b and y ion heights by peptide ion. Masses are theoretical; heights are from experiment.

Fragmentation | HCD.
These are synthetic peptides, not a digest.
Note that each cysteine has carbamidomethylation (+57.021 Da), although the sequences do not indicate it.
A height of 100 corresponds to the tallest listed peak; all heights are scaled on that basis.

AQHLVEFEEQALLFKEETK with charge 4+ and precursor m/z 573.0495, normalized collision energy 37
[337.1619, 100] [b3]; [781.4091, 82] [y6]; [450.2459, 78] [b4]; [894.4931, 63] [y7]
[678.3569, 61] [b6]; [549.3143, 57] [b5]; [634.3406, 48] [y5]; [248.1605, 47] [y2]
[506.2457, 39] [y4]; [1007.5771, 28] [y8]; [1078.6143, 26] [y9]; [147.1128, 23] [y1]
[447.7502, 19] [y7 2+]; [391.2082, 17] [y6 2+]; [668.3614, 16] [y11 2+]; [825.4254, 16] [b7]
[504.2922, 14] [y8 2+]; [377.2031, 12] [y3]; [539.8108, 11] [y9 2+]; [200.1030, 10] [b2]
[954.4680, 7] [b8]; [603.8401, 6] [y10 2+]; [732.8827, 6] [y12 2+]; [339.6821, 4] [b6 2+]
[806.4169, 3] [y13 2+]; [1206.6729, 3] [y10]; [317.6740, 2] [y5 2+]; [542.2589, 2] [b9 2+]
[681.3458, 2] [b17 3+]; [697.3650, 2] [y17 3+]; [1083.5105, 2] [b9]; [1335.7155, 2] [y11]
[275.1608, 1] [b5 2+]; [638.3316, 1] [b16 3+]

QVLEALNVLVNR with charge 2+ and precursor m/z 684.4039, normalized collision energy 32
[1140.6736, 100] [y10]; [898.5469, 69] [y8]; [1027.5895, 59] [y9]; [827.5098, 53] [y7]
[714.4257, 48] [y6]; [228.1343, 28] [b2]; [501.3144, 25] [y4]; [175.1190, 17] [y1]
[388.2303, 14] [y3]; [600.3828, 11] [y5]; [341.2183, 10] [b3]; [289.1619, 8] [y2]
[1239.7419, 6] [y11]

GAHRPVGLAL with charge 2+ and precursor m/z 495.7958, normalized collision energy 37
[675.3685, 100] [b7]; [132.1019, 56] [y1]; [338.1879, 43] [b7 2+]; [788.4526, 42] [b8]
[203.1390, 39] [y2]; [422.2259, 36] [b4]; [394.7299, 27] [b8 2+]; [859.4897, 14] [b9]
[725.4669, 12] [y7]; [309.6772, 11] [b6 2+]; [266.1248, 9] [b3]; [618.3470, 8] [b6]
[430.2485, 6] [b9 2+]; [862.5258, 5] [y8]; [129.0659, 3] [b2]; [260.1429, 3] [b5 2+]
[431.7665, 2] [y8 2+]; [519.2786, 2] [b5]; [569.3657, 1] [y6]

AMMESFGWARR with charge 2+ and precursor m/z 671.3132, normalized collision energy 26
[440.2328, 100] [y7 2+]; [175.1190, 54] [y1]; [1167.5074, 46] [b10]; [203.0849, 33] [b2]
[570.2744, 29] [y9 2+]; [334.1254, 14] [b3]; [645.3580, 13] [y5]; [463.1679, 11] [b4]
[504.7541, 11] [y8 2+]; [635.7946, 11] [y10 2+]; [792.4264, 9] [y6]; [879.4584, 6] [y7]
[396.7168, 4] [y6 2+]; [402.2572, 4] [y3]